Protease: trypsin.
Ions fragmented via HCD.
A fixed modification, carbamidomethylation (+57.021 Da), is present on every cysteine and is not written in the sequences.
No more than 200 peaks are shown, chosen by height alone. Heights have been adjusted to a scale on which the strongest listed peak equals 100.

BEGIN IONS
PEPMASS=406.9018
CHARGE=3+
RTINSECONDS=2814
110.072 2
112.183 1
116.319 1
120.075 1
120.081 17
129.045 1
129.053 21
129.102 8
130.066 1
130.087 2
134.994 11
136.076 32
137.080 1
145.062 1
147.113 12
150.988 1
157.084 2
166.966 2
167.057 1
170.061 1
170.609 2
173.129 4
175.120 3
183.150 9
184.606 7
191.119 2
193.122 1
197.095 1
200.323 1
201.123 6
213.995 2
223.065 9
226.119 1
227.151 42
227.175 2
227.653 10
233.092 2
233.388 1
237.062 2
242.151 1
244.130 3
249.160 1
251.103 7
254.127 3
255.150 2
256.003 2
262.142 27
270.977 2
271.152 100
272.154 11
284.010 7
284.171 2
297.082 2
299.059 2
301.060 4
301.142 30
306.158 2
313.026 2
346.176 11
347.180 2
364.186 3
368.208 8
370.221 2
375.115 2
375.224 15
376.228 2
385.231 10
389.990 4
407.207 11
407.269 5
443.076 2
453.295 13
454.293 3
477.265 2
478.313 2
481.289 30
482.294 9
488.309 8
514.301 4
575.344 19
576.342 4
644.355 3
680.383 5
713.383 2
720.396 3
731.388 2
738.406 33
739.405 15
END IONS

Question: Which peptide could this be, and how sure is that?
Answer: RNPIYSLIDK
Confidence: 99%
Competing matches: none found

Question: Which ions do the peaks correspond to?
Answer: 129.102 y1-H2O | 130.087 y1-NH3 | 136.076 imm. Y | 137.080 imm. Y isotope | 147.113 y1 | 173.129 internal SL-CO | 184.606 b3^2+ | 201.123 internal SL | 227.175 internal LI | 233.092 internal YS-H2O | 244.130 y2-H2O | 251.103 internal YS | 254.127 b2-NH3 | 262.142 y2 | 271.152 b2 | 272.154 b2 isotope | 346.176 internal IYS-H2O | 347.180 internal IYS-H2O isotope | 364.186 internal IYS | 368.208 b3 | 375.224 y3 | 376.228 y3 isotope | 453.295 a4 | 481.289 b4 | 482.294 b4 isotope | 488.309 y4 | 575.344 y5 | 576.342 y5 isotope | 644.355 b5 | 713.383 b6-H2O | 720.396 y6-H2O | 731.388 b6 | 738.406 y6 | 739.405 y6 isotope

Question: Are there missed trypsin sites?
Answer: Uncut after R1; total 1.